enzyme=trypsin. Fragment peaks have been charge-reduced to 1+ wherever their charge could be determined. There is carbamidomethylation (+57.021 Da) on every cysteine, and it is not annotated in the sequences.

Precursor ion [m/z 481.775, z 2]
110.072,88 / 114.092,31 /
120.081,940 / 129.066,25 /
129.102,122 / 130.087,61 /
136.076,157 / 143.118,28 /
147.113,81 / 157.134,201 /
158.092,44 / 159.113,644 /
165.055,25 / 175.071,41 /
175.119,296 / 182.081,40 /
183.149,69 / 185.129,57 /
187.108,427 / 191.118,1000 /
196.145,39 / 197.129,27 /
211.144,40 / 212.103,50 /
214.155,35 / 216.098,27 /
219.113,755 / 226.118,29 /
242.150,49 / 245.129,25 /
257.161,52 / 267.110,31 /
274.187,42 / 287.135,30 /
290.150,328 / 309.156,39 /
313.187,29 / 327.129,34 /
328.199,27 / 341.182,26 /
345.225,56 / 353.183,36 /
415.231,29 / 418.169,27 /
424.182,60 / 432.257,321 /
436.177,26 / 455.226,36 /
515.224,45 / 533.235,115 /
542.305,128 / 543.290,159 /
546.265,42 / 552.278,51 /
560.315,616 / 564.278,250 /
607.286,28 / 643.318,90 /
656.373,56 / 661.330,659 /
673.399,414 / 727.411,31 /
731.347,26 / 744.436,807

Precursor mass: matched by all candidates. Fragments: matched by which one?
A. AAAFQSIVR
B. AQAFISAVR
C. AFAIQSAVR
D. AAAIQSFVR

Selected: C, AFAIQSAVR. The b and y ions that match come to 2 for A, 4 for B, 9 for C and 2 for D.

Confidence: 99%
Ions assigned:
immonium F 120.081
int. AI-CO 157.134
y1-NH3 158.092
y1 175.119
int. AI 185.129
a2 191.118
int. IQ-CO 214.155
int. QS 216.098
b2 219.113
int. IQ 242.150
y2-NH3 257.161
y2 274.187
int. QSA 287.135
b3 290.150
int. AIQ 313.187
y3-NH3 328.199
y3 345.225
y4-NH3 415.231
y4 432.257
y5-H2O 542.305
y5-NH3 543.290
y5 560.315
y6-NH3 656.373
y6 673.399
y7-NH3 727.411
y7 744.436